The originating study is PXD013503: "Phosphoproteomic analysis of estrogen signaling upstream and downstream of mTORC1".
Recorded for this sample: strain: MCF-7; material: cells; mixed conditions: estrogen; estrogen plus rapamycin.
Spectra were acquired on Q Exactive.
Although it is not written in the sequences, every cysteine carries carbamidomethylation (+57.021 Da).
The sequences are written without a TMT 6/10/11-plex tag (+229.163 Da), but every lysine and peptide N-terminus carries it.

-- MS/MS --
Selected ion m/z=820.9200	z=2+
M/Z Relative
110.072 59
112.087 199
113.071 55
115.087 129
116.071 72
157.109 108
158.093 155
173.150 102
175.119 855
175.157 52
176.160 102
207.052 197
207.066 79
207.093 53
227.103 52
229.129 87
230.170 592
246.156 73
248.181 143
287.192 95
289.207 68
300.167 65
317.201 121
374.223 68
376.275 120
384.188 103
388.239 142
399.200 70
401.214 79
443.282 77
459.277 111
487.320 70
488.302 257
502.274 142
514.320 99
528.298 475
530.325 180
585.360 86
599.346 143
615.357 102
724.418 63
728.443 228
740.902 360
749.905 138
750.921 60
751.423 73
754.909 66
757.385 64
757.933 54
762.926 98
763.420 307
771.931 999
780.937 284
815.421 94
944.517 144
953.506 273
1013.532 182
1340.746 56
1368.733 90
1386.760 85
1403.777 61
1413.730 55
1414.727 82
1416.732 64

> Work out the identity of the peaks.
175.12 y(1) +R | 246.16 y(2) +A | 502.27 y(5) +GQA | 615.36 y(6) +L | 728.44 y(7) +L | 944.52 y(9) +SE | 287.19 b(1) +G | 374.22 b(2) +S | 530.33 b(3) +R | 157.11 y(1)-H2O | 158.09 y(1)-NH3 | 229.13 y(2)-NH3 | 300.17 y(3)-NH3 | 1013.53 y(10)-H3PO4 | 599.35 b(4)-H3PO4 | 815.42 b(6)-H3PO4 | 1368.73 b(12)-H3PO4 | 771.93 prec-H3PO4 2+ | 112.09 imm(R-NH3) | 230.17 intact tag

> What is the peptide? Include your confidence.
GSRS(ph)SELLGQAAR, very likely, 85%; else GSRSS(ph)ELLGQAAR, long shot, 10%
Same sequence; the site is what is uncertain.